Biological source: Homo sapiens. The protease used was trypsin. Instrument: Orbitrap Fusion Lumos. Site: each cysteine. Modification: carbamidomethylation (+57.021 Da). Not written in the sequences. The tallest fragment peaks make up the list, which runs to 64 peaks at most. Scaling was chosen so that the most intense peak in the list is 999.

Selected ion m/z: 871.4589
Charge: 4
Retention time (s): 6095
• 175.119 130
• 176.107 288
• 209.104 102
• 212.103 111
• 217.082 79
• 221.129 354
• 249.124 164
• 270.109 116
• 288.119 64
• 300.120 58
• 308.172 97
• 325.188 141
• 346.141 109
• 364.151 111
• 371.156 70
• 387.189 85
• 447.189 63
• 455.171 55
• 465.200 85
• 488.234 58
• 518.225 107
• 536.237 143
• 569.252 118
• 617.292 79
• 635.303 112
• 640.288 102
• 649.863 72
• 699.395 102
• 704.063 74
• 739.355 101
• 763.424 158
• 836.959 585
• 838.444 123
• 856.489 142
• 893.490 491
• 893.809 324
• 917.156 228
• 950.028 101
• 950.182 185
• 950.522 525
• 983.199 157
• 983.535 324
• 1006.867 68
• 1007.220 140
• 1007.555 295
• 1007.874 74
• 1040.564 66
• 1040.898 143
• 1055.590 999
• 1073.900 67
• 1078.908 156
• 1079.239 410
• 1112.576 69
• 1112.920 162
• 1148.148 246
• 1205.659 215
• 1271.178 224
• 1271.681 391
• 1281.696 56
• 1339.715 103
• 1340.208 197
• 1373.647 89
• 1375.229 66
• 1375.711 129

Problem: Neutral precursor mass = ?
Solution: A neutral mass of 3481.806 Da follows from (m/z − 1.00728) × 4.

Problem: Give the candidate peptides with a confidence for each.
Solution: {"FTDTAVVAHMDGKPNLIFQVANTRPSPLTSVR": "99%"}

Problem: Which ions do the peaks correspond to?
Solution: 175.12 is y1, 856.49 is y8, 649.86 is y12^2, 699.40 is y13^2, 763.42 is y14^2, 836.96 is y15^2, 893.49 is y16^2, 1055.59 is y19^2, 704.06 is y19^3, 1148.15 is y21^2, 1205.66 is y22^2, 1271.18 is y23^2, 1339.72 is y24^2, 1375.23 is y25^2, 917.16 is y25^3, 950.18 is y26^3, 983.20 is y27^3, 1006.87 is y28^3, 1040.56 is y29^3, 1078.91 is y30^3, 1112.58 is y31^3, 249.12 is b2, 364.15 is b3, 465.20 is b4, 536.24 is b5, 635.30 is b6, 1373.65 is b13, 1281.70 is y12-NH3, 346.14 is b3-H2O, 447.19 is b4-H2O, 518.23 is b5-H2O, 617.29 is b6-H2O, 221.13 is a2, 209.10 is internal-AH, 212.10 is internal-PN, 217.08 is internal-TD, 270.11 is internal-DTA-H2O, 288.12 is internal-DTA, 308.17 is internal-VAH, 325.19 is internal-PNL, 387.19 is internal-DTAV, 455.17 is internal-AHMD, 950.52 is y26^3 M+1, 983.54 is y27^3 M+1, 1040.90 is y29^3 M+1, 1079.24 is y30^3 M+1, 1271.68 is y23^2 M+1, 1340.21 is y24^2 M+1

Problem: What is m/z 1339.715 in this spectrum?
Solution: m/z 1339.715: y24^2, the last 24 residues (HMDGKPNLIFQVANTRPSPLTSVR), charge 2+.